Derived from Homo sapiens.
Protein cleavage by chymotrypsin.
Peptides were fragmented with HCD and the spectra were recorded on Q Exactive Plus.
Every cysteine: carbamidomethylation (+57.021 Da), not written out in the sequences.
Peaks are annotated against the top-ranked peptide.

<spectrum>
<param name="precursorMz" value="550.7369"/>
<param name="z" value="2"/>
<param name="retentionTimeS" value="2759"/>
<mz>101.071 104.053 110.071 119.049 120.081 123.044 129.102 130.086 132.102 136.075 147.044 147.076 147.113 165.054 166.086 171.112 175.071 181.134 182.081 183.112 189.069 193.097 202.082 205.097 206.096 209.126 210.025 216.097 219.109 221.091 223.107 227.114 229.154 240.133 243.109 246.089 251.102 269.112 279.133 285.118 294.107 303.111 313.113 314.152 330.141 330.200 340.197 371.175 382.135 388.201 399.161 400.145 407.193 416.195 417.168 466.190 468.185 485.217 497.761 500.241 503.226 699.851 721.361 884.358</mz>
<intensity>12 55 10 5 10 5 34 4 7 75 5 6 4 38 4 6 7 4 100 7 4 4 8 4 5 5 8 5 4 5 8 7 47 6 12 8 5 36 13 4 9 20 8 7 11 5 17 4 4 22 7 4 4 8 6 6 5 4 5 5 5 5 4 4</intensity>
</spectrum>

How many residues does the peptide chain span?
11 residues.

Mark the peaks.
182.081 y1 | 136.075 Y immonium | 104.053 M immonium | 269.112 y2 | 388.201 a5 | 303.111 b4 | 101.071 Q immonium | 243.109 int NQ | 330.141 int SNQ | 416.195 b5 | 246.089 b3 | 202.082 int SN | 175.071 int SS | 466.190 y4-H2O | 417.168 int SNQS | 147.076 int SS-CO | 171.112 int GL | 216.097 int QS | 503.226 b6 | 251.102 y2-H2O | 189.069 int GM | 485.217 b6-H2O

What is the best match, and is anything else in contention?
GGMGLSNQSSY
Certainty: 99%

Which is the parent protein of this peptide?
Heterogeneous nuclear ribonucleoprotein H (HNRNPH1, P31943), residues 398 to 408; it is shared, with other genes numbering 1.

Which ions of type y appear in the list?
y1 and y2.